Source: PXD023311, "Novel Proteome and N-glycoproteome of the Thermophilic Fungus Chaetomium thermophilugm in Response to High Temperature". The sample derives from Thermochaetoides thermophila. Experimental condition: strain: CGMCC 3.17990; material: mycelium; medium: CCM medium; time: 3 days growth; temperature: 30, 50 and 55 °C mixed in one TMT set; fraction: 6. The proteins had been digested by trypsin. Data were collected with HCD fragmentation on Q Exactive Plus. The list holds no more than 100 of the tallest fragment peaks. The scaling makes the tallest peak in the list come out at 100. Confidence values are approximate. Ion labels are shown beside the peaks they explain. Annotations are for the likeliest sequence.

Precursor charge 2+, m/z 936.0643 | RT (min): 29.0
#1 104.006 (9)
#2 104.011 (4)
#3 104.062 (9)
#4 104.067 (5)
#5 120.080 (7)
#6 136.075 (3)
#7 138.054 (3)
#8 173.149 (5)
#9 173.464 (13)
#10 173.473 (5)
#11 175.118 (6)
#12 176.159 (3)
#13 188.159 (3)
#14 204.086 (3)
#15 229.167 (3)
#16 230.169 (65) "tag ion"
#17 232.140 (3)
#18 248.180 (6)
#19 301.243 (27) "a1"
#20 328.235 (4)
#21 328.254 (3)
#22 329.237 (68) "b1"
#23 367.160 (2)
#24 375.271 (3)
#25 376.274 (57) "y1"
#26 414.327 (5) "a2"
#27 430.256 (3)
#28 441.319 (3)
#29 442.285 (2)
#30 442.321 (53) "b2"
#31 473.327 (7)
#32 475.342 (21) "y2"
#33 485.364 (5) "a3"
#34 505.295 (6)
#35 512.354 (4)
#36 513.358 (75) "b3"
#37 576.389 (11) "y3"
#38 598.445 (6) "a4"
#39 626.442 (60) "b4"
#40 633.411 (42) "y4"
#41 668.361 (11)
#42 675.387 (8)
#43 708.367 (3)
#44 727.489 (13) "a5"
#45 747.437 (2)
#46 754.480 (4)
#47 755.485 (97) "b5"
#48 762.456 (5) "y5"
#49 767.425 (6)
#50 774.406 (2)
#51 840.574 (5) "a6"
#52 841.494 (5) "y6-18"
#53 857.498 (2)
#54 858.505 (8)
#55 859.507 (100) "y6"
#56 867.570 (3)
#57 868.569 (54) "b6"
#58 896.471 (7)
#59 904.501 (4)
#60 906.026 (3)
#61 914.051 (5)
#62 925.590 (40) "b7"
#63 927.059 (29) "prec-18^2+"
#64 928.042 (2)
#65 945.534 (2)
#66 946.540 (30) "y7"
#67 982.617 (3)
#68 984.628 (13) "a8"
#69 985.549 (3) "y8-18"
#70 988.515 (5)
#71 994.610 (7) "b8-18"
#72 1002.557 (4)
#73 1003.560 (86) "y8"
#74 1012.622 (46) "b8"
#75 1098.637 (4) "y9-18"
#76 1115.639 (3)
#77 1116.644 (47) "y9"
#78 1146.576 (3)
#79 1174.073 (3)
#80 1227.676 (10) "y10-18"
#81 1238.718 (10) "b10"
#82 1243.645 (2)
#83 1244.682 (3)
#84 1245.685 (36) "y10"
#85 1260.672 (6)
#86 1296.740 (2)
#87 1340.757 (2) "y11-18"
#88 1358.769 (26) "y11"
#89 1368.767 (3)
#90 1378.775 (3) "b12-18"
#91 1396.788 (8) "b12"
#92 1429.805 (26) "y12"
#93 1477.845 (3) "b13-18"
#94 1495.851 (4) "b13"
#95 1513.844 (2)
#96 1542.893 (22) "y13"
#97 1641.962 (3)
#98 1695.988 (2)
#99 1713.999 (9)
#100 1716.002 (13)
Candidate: [TMT6plex]-VLALELGSPEGTVK[TMT6plex], 99%
Mods: a TMT 6/10/11-plex tag on the N-terminus and a TMT 6/10/11-plex tag on K14 | Share of listed intensity explained: 82% | Bond coverage: 13 of 13 | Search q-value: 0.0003 | From protein: thioredoxin-dependent peroxiredoxin (CTHT_0063520, G0SEF1) | Neutral mass: 1870.114 Da | Order not shown by the fragments: none